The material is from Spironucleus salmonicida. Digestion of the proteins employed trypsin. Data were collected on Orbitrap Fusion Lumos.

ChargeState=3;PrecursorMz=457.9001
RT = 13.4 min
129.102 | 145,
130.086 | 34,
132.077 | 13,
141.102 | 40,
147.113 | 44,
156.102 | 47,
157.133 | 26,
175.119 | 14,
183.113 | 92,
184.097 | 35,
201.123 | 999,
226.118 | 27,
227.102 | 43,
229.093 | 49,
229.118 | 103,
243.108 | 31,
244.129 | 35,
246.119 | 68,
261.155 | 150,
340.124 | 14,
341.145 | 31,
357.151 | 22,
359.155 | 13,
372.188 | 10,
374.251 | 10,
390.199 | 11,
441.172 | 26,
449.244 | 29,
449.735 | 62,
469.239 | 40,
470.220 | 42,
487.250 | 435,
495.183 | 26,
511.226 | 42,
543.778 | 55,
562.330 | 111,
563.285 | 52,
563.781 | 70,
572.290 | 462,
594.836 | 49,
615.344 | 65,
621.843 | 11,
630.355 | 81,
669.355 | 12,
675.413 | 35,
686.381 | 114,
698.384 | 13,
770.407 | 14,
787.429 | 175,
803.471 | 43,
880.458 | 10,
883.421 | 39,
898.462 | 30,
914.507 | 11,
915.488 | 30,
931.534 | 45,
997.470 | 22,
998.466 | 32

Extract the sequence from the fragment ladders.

Precursor m/z 457.9001 at 3+ works out to 1370.678 Da neutral mass.

Take water plus a proton (19.018) as the start and read the y series from the C-terminus:
y1 147.113: +128.095 = K
y2 261.155: +114.042 = N
y3 390.199: +129.044 = E
y4 487.250: +97.051 = P
y5 615.344: +128.094 = K
y6 686.381: +71.037 = A
y7 787.429: +101.048 = T
y8 915.488: +128.059 = Q
From the last y ion up to MH+: 456.20 = unidentified residues

Result: <gap 456.20>QTAKPENK, incomplete where a mass is shown.

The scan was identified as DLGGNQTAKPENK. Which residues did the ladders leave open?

DLGGN accounts for the 456.20 gap (calc. 456.197).
Peptide mass: 1370.679 Da (calculated).

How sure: almost certain
Assigned peaks: [(147.11, "y1"), (261.16, "y2"), (390.20, "y3"), (487.25, "y4"), (244.13, "y4++"), (615.34, "y5"), (686.38, "y6"), (787.43, "y7"), (915.49, "y8"), (543.78, "y10++"), (572.29, "y11++"), (229.12, "b2"), (129.10, "y1-H2O"), (130.09, "y1-NH3"), (372.19, "y3-H2O"), (469.24, "y4-H2O"), (470.22, "y4-NH3"), (669.36, "y6-NH3"), (770.41, "y7-NH3"), (898.46, "y8-NH3"), (449.24, "y8-H2O++"), (449.74, "y8-NH3++"), (563.29, "y11-H2O++"), (563.78, "y11-NH3++"), (201.12, "a2"), (227.10, "int(PE)"), (229.09, "int(GGN)"), (243.11, "int(NQ)"), (341.15, "int(PEN)"), (357.15, "int(GGNQ)")]